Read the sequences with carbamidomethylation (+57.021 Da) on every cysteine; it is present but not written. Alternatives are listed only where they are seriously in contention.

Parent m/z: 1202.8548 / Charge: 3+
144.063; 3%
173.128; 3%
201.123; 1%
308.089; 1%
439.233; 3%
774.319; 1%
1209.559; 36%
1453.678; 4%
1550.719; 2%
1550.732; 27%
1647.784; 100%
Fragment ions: y7 774.32; y11 1209.56; y13 +PF 1453.68; y14 +P 1550.73; y15 +P 1647.78; b2 +TV 201.12; a2 173.13; internal-PPPF 439.23
Interpretation: TVSDCCPDFWDFCLGVPPPFPPIQGCMHGGR [60%]
Observed mass: 3605.543 Da

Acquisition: Organism(s): Homo sapiens. The sample: material: kidney glomeruli (laser-microdissected, FFPE biopsy); clinical group: minimal change disease. Digest: trypsin. Spectra were acquired on Q Exactive.